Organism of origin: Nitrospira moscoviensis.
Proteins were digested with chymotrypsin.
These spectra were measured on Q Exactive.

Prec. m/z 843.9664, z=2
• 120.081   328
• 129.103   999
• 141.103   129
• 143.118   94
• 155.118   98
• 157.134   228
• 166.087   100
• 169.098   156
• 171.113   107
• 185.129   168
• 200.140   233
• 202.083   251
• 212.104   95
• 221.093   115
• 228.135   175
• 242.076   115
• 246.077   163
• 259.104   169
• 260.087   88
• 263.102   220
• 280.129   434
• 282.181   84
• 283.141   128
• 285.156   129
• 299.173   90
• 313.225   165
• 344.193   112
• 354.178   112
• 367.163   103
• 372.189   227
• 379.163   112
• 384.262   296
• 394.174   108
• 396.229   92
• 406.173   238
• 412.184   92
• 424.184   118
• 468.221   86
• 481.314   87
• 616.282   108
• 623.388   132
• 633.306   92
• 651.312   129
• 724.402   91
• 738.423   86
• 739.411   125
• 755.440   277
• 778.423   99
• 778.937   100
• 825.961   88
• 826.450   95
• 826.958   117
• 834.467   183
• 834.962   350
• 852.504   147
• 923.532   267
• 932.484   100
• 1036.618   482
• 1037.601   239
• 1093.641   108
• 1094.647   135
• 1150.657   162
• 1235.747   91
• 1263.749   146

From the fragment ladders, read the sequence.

The neutral mass of the precursor (m/z 843.9664, 2+) is 1685.918 Da.

y ladder (C-terminus first), start = water + proton (19.018):
y1 166.087: +147.069 = F
y2 280.129: +114.042 = N
y3 367.163: +87.034 = S
y4 424.184: +57.021 = G
y 651.312: +227.128 = a gap consistent with A + R, or L/I + N, or Q + V
y 932.484: +281.172 = residues not identified by this step
End of the y ladder to MH+: 754.44 = residues not identified by this step

b-ion ladder, read starting at the N-terminus, from a single proton (1.007):
b2 185.129: +184.122 = a gap consistent with A + L/I
b3 313.225: +128.096 = K
b4 384.262: +71.037 = A
b 755.440: +371.178 = residues not identified by this step
b 852.504: +97.064 = P
b 923.532: +71.028 = A
b 1036.618: +113.086 = L/I
b 1093.641: +57.023 = G
b 1150.657: +57.016 = G
b 1263.749: +113.092 = L/I

Partial sequence: [gap 184.122]KA[gap 371.178]PALGGLGSNF. Read L as L or I.

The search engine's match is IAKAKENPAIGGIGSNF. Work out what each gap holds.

IA accounts for the 184.122 gap (calc. 184.121).
KEN accounts for the 371.178 gap (calc. 371.180).
The peptide's calculated mass is 1685.910 Da.

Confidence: 0.99
Peak identities: 120.08 (F immonium) | 141.10 (int. PA-CO) | 143.12 (int. IG-CO) | 157.13 (a2) | 166.09 (y1) | 169.10 (int. PA) | 171.11 (int. IG) | 185.13 (b2) | 200.14 (int. AK) | 202.08 (int. SN) | 212.10 (int. NP) | 228.14 (int. IGG) | 259.10 (int. GSN) | 263.10 (y2-NH3) | 280.13 (y2) | 282.18 (int. PAI) | 283.14 (int. NPA) | 285.16 (int. GGIG) | 299.17 (int. AIGG) | 313.23 (b3) | 354.18 (int. KEN-H2O) | 367.16 (y3) | 372.19 (int. KEN) | 384.26 (b4) | 396.23 (int. NPAI) | 406.17 (y4-H2O) | 412.18 (int. ENPA) | 424.18 (y4) | 623.39 (b6-H2O) | 633.31 (y7-H2O) | 651.31 (y7) | 738.42 (b7-NH3) | 755.44 (b7) | 778.42 (y16-H2O++) | 834.96 (precursor-H2O++) | 852.50 (b8) | 923.53 (b9) | 932.48 (y10) | 1036.62 (b10) | 1093.64 (b11) | 1094.65 (b11 iso1) | 1150.66 (b12) | 1235.75 (a13) | 1263.75 (b13)